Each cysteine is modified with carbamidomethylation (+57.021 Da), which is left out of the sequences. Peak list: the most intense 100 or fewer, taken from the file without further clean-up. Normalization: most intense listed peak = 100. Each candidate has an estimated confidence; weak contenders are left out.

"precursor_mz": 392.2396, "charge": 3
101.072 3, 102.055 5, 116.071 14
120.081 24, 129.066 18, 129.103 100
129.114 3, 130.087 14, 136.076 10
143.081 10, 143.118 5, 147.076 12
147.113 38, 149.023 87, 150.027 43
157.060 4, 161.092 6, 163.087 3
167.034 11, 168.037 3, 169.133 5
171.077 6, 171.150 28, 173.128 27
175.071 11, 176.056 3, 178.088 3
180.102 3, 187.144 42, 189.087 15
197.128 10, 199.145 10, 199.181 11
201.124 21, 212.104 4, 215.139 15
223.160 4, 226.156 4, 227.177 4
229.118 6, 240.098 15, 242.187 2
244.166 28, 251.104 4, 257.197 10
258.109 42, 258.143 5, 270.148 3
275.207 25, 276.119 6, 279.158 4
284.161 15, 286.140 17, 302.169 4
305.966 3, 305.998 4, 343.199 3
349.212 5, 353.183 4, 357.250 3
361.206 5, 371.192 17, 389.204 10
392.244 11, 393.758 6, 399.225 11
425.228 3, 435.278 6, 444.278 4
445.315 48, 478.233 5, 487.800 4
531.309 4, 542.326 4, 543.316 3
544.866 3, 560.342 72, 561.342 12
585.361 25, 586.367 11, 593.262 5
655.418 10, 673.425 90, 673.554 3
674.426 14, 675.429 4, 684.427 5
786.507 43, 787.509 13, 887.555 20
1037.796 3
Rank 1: ISSTLIDGLKK - high
Modified residues: none
Calculated mass: 1173.6969 Da
Precursor error: +0.1 ppm
Organism: Clostridioides difficile
Assignments:
147.113	y(1)
275.207	y(2)
445.315	y(4)
223.160	y(4)²⁺
560.342	y(5)
673.425	y(6)
786.507	y(7)
887.555	y(8)
444.278	y(8)²⁺
487.800	y(9)²⁺
531.309	y(10)²⁺
201.124	b(2)
389.204	b(4)
129.103	y(1)-H2O
130.087	y(1)-NH3
257.197	y(2)-H2O
542.326	y(5)-H2O
543.316	y(5)-NH3
655.418	y(6)-H2O
435.278	y(8)-H2O²⁺
270.148	b(3)-H2O
371.192	b(4)-H2O
173.128	a(2)
361.206	a(4)
258.109	int SST-H2O
276.119	int SST
284.161	int STL-H2O
286.140	int IDG
302.169	int STL
399.225	int LIDG
561.342	y(5) iso1
674.426	y(6) iso1
675.429	y(6) iso2
787.509	y(7) iso1

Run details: Sample: Clostridioides difficile 630. Experimental condition: strain: 630; material: spores; extract: total spore proteins, urea 8 M. The digesting enzyme was trypsin. Tandem mass spectra were obtained on Q Exactive HF by means of HCD fragmentation.